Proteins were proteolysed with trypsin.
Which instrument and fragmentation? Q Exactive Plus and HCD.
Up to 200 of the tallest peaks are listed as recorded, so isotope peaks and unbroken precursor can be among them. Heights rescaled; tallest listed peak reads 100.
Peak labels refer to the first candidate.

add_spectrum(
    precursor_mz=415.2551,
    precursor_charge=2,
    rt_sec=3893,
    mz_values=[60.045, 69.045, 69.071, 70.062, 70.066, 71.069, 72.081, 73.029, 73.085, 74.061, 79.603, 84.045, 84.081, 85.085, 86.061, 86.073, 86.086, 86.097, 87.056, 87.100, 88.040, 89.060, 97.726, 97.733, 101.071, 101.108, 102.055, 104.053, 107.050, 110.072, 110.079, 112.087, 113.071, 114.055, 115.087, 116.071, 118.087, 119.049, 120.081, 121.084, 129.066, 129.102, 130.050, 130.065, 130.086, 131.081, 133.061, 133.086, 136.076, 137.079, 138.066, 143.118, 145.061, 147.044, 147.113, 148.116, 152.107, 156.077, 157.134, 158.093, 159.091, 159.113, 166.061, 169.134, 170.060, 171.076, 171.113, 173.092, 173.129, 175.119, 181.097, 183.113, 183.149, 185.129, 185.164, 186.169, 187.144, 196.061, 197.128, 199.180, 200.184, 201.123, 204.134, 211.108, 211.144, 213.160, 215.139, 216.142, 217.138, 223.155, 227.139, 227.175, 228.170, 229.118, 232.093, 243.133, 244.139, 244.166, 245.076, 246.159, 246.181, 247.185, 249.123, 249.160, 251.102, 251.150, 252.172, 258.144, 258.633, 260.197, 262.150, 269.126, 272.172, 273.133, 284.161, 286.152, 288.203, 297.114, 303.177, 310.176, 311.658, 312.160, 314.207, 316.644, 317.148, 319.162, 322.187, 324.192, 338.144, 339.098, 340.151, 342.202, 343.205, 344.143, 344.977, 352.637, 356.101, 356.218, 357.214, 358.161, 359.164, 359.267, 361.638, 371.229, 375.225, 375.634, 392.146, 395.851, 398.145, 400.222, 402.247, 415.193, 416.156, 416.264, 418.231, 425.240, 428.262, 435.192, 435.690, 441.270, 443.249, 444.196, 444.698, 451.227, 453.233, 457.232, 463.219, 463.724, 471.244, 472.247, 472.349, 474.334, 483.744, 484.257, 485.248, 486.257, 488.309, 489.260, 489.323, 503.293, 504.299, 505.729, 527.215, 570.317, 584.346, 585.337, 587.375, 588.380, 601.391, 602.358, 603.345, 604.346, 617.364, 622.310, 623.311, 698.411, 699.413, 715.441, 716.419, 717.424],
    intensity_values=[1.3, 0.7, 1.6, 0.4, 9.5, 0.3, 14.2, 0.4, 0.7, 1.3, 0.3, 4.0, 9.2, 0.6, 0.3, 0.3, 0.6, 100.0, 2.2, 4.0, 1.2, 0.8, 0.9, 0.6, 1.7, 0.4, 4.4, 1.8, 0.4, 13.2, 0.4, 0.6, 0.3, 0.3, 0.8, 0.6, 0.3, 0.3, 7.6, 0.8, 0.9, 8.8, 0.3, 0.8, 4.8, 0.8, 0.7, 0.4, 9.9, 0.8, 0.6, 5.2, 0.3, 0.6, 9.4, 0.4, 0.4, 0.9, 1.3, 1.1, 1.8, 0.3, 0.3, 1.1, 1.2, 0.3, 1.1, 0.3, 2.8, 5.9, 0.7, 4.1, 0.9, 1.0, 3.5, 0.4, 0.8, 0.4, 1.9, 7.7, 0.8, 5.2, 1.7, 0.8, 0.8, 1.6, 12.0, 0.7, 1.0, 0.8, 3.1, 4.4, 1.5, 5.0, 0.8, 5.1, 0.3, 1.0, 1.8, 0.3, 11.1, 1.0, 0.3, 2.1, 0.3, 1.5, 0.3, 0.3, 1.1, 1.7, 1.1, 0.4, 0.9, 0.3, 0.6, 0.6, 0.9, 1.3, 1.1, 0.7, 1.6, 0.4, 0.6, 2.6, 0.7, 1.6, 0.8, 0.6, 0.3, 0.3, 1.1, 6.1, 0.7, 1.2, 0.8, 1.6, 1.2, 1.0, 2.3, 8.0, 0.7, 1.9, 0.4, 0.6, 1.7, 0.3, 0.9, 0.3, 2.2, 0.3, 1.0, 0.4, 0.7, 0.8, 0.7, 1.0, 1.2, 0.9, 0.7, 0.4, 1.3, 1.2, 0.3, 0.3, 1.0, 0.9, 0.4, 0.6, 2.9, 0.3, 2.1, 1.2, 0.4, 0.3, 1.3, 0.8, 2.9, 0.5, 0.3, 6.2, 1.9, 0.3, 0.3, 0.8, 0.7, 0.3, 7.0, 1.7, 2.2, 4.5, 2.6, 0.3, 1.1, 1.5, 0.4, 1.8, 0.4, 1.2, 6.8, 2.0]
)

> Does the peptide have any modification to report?
No reportable modification.

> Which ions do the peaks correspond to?
y1 +K = 147.11; y2 +V = 246.18; y3 +I = 359.27; y4 +L = 472.35; y5 +D = 587.38; y6 +E = 716.42; b2 +LE = 243.13; b3 +D = 358.16; b4 +L = 471.24; y1-H2O = 129.10; y1-NH3 = 130.09; y2-H2O = 228.17; y6-H2O = 698.41; b3-H2O = 340.15; b4-H2O = 453.23; a2 = 215.14; a4 = 443.25; internal IV-CO = 185.16; internal LI-CO = 199.18; internal DL-CO = 201.12; internal IV = 213.16; internal LI = 227.18; internal DL = 229.12; internal ED = 245.08; internal DLI = 342.20; internal DLIV = 441.27; imm. V = 72.08; imm. E-H2O = 84.05; imm. K-NH3 = 84.08; imm. L/I = 86.10; imm. D = 88.04; imm. K = 101.11; imm. E = 102.06; imm. V iso1 = 73.09; imm. K-NH3 iso1 = 85.09; imm. L/I iso1 = 87.10; y1 iso1 = 148.12; internal IV-CO iso1 = 186.17; internal LI-CO iso1 = 200.18; a2 iso1 = 216.14; b2 iso1 = 244.14; y2 iso1 = 247.19; internal DLI iso1 = 343.21; b3 iso1 = 359.16; b4 iso1 = 472.25; y5 iso1 = 588.38; y6-H2O iso1 = 699.41; y6 iso1 = 717.42

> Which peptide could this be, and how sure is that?
1) LEDLIVK (fairly high)

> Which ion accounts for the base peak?
What appears at m/z 86.097 is imm. L/I, namely the immonium ion of leucine or isoleucine.